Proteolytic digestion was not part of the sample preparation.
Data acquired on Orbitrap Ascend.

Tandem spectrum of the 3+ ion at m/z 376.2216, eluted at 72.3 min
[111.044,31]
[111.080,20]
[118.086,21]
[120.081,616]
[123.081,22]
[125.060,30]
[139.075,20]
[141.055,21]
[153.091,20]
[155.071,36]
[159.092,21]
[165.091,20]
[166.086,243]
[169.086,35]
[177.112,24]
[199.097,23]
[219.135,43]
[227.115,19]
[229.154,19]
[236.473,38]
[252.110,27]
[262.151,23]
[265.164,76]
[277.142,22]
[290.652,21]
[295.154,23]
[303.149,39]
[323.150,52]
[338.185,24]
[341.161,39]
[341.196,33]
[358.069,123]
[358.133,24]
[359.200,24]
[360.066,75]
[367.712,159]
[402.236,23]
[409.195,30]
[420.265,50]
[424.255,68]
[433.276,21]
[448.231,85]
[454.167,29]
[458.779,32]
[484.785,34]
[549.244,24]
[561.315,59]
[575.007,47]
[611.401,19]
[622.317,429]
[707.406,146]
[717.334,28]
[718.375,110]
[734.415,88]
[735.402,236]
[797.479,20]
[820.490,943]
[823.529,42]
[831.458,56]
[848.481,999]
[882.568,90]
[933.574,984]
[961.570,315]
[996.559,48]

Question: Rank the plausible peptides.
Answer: HRDGRILLF (0.99)

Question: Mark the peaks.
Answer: b7 = 848.481, a8 = 933.574, a7 = 820.490, imm(F) = 120.081, b5 = 622.317, b8 = 961.570, y1 = 166.086, b6 = 735.402, a6 = 707.406, b6-NH3 = 718.375, b7-NH3 = 831.458, b5-NH3++ = 303.149, b3 = 409.195, b6-H2O++ = 359.200, b2-NH3 = 277.142, b2-NH3++ = 139.075

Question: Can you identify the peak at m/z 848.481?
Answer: m/z 848.481, ion b7, the first 7 residues (HRDGRIL), charge 1+.